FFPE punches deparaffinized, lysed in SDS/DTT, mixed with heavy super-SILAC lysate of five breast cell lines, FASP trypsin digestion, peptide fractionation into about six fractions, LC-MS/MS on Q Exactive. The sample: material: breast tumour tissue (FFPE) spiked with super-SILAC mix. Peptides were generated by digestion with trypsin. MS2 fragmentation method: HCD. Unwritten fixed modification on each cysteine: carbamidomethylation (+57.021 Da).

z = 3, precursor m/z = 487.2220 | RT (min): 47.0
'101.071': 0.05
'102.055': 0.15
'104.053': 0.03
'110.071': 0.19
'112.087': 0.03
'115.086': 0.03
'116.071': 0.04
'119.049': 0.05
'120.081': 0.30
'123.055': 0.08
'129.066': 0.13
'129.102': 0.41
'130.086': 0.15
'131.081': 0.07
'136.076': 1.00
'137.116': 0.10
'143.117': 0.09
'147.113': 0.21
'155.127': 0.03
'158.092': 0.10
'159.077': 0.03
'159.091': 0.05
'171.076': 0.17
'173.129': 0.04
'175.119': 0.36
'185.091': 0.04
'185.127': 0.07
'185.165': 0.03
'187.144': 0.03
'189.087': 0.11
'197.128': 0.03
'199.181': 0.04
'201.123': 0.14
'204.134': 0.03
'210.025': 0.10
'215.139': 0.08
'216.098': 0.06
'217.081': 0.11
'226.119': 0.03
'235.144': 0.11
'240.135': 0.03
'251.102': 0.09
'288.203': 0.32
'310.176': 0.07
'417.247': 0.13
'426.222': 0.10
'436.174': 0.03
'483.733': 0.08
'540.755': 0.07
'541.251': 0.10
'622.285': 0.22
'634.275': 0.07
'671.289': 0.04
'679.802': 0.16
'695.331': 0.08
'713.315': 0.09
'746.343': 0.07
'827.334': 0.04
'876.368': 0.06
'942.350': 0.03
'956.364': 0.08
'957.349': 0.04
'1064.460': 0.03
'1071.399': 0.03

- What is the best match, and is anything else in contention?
  - TN(deam)YNDRYDEIR, probability 95%

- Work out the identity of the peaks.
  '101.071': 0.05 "n/a"
'102.055': 0.15 "imm(E)"
'104.053': 0.03 "n/a"
'110.071': 0.19 "n/a"
'112.087': 0.03 "imm(R-NH3)"
'115.086': 0.03 "n/a"
'116.071': 0.04 "n/a"
'119.049': 0.05 "n/a"
'120.081': 0.30 "n/a"
'123.055': 0.08 "n/a"
'129.066': 0.13 "n/a"
'129.102': 0.41 "n/a"
'130.086': 0.15 "n/a"
'131.081': 0.07 "n/a"
'136.076': 1.00 "imm(Y)"
'137.116': 0.10 "n/a"
'143.117': 0.09 "n/a"
'147.113': 0.21 "n/a"
'155.127': 0.03 "n/a"
'158.092': 0.10 "y1-NH3"
'159.077': 0.03 "n/a"
'159.091': 0.05 "n/a"
'171.076': 0.17 "n/a"
'173.129': 0.04 "n/a"
'175.119': 0.36 "y1"
'185.091': 0.04 "n/a"
'185.127': 0.07 "n/a"
'185.165': 0.03 "n/a"
'187.144': 0.03 "n/a"
'189.087': 0.11 "a2"
'197.128': 0.03 "n/a"
'199.181': 0.04 "n/a"
'201.123': 0.14 "n/a"
'204.134': 0.03 "n/a"
'210.025': 0.10 "n/a"
'215.139': 0.08 "n/a"
'216.098': 0.06 "n/a"
'217.081': 0.11 "b2"
'226.119': 0.03 "n/a"
'235.144': 0.11 "n/a"
'240.135': 0.03 "n/a"
'251.102': 0.09 "n/a"
'288.203': 0.32 "y2"
'310.176': 0.07 "n/a"
'417.247': 0.13 "y3"
'426.222': 0.10 "y6^2"
'436.174': 0.03 "n/a"
'483.733': 0.08 "y7^2"
'540.755': 0.07 "y8^2"
'541.251': 0.10 "n/a"
'622.285': 0.22 "y9^2"
'634.275': 0.07 "n/a"
'671.289': 0.04 "y10-NH3^2"
'679.802': 0.16 "y10^2"
'695.331': 0.08 "y5"
'713.315': 0.09 "n/a"
'746.343': 0.07 "n/a"
'827.334': 0.04 "n/a"
'876.368': 0.06 "n/a"
'942.350': 0.03 "n/a"
'956.364': 0.08 "n/a"
'957.349': 0.04 "n/a"
'1064.460': 0.03 "n/a"
'1071.399': 0.03 "n/a"

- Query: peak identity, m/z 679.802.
  The peak at m/z 679.802 is assigned to y10^2, which represents the last 10 residues (NYNDRYDEIR), charge 2+.

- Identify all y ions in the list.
  y1, y2, y3, y5, y6, y7, y8, y9 and y10.

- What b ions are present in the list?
  b2.

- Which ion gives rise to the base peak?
  It is imm(Y) at m/z 136.076: the immonium ion of tyrosine.